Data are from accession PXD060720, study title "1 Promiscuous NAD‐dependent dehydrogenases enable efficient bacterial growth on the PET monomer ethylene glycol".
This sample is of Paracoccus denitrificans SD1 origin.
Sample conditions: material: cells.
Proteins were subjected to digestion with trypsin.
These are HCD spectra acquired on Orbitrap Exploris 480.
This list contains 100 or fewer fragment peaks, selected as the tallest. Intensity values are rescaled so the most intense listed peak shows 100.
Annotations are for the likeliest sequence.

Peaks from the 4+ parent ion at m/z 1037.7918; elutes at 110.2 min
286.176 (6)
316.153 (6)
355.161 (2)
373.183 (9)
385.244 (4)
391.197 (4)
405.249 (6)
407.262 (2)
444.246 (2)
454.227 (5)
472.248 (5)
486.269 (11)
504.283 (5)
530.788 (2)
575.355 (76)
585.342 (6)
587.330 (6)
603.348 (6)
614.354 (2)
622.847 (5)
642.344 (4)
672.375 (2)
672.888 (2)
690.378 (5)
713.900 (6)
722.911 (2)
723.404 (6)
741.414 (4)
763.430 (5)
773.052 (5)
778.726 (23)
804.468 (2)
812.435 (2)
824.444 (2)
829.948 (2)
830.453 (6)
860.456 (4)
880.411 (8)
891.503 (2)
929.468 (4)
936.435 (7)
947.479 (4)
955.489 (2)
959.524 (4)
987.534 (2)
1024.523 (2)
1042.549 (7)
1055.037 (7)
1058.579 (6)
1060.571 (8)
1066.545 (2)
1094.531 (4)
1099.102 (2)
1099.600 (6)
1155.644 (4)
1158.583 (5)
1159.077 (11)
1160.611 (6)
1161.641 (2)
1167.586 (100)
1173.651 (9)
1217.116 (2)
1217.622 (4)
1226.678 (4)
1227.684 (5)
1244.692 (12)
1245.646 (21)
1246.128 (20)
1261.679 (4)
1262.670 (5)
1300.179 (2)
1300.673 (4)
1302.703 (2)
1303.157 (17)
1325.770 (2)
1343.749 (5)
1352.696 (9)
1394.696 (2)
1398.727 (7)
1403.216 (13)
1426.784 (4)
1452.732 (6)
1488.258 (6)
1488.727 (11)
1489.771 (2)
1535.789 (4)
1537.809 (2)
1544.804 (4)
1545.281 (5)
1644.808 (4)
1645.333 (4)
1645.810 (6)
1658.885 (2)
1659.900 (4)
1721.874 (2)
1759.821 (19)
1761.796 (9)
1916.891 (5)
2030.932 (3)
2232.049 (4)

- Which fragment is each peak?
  [(407.262, "y3+ +FLK"), (575.355, "y5+ +PA"), (690.378, "y6+ +D"), (1160.611, "y11+"), (1261.679, "y12+ +T"), (1398.727, "y13+ +H"), (1535.789, "y14+ +H"), (1721.874, "y15+ +W"), (955.489, "y17++ +TS"), (1055.037, "y19++ +AQ"), (1167.586, "y21++ +PQ"), (778.726, "y21+++"), (1217.116, "y22++ +V"), (1245.646, "y23++ +G"), (1303.157, "y24++ +D"), (1352.696, "y25++ +V"), (1403.216, "y26++ +T"), (1452.732, "y27++ +V"), (1488.258, "y28++ +A"), (1544.804, "y29++ +L"), (286.176, "b3+ +VSV"), (603.348, "b6+ +FGI"), (860.456, "b8+ +EQ"), (947.479, "b9+ +S"), (1060.571, "b10+ +L"), (1173.651, "b11+ +L"), (1244.692, "b12+ +A"), (1343.749, "b13+ +V"), (1658.885, "b16+ +TVD"), (672.375, "y6-H2O+"), (1158.583, "y21-H2O++"), (1159.077, "y21-NH3++"), (1394.696, "y26-NH3++"), (472.248, "b5-H2O+"), (585.342, "b6-H2O+"), (929.468, "b9-H2O+"), (1042.549, "b10-H2O+"), (1155.644, "b11-H2O+"), (1226.678, "b12-H2O+"), (1227.684, "b12-NH3+"), (1325.770, "b13-H2O+"), (1426.784, "b14-H2O+"), (385.244, "SLLA internal"), (391.197, "SVFG internal"), (1217.622, "y22++ M+1"), (1659.900, "b16+ M+1")]

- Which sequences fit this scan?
  VSVFGIEQSLLAVTVDGVPQAQTSWHHTGSNVIDPAFLK [confident, 99%]

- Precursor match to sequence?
  The calculated value is m/z 1037.7917, and the resulting error is +0.1 ppm.

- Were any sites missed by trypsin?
  No site was missed.